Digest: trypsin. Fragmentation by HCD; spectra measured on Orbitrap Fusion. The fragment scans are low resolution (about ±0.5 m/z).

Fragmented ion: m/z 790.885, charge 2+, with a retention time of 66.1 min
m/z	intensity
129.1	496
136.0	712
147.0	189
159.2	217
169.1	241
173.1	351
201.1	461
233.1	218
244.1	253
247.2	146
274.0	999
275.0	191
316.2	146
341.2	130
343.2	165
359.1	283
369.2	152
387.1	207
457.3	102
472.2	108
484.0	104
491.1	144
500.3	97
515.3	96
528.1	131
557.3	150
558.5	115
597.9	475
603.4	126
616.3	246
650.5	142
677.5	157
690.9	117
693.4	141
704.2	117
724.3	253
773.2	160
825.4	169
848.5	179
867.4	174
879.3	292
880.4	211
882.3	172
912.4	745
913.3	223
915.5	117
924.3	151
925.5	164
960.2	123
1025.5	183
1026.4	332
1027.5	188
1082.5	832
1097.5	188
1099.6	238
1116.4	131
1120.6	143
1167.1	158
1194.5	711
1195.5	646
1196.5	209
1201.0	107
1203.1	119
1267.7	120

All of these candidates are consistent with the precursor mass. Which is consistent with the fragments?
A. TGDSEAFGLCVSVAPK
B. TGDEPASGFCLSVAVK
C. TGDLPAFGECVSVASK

C fits best. b and y ions matched in the spectrum: 5 for A, 5 for B and 12 for C.

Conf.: 0.99
Peak annotations: {"129.1": "y1-H2O", "147.0": "y1", "159.2": "b2", "274.0": "b3", "359.1": "a4", "369.2": "b4-H2O", "387.1": "b4", "491.1": "y5", "597.9": "y12++", "693.4": "y7", "879.3": "y9", "880.4": "y9 isotope", "1026.4": "y10", "1027.5": "y10 isotope", "1097.5": "y11", "1194.5": "y12", "1195.5": "y12 isotope"}